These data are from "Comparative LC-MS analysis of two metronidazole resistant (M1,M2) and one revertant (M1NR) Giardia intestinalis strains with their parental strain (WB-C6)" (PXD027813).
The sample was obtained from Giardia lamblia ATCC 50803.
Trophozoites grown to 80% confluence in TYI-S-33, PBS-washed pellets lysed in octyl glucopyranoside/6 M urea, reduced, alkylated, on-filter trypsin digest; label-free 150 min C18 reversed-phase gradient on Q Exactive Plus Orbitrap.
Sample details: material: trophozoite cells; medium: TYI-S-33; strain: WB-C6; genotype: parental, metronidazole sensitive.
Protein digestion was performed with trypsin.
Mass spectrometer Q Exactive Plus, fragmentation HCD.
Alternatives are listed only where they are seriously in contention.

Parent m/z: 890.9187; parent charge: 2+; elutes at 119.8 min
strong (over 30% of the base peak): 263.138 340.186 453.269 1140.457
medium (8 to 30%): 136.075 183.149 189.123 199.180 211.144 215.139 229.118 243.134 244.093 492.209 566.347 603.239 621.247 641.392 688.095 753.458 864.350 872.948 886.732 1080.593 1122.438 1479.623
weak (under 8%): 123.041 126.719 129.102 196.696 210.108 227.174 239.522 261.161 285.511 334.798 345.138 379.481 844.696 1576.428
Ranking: {"GGETFEDQFEPIELLG": 0.99}
PTMs: none | Molecular formula: C80H117N17O29 | Mass error: +1.4 ppm | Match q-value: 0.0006 | Source protein: non-specific serine/threonine protein kinase (GL50803_00113553, A8BLC3) | Position in protein: 2-17 | Species: Giardia intestinalis | Neutral mass: 1779.823 Da | Specificity: one end was not made by the enzyme | Stretches of unproven order: G1-E3, D7-Q8, F9-E10, P11-E13, L15-G16
Labelled peaks:
189.123,y2
244.093,b3
340.186,int EPI
345.138,b4
453.269,int PIEL
492.209,b5
603.239,b6-H2O
621.247,b6
641.392,y6
864.350,b8
1122.438,b10-H2O
1140.457,b10
1479.623,b13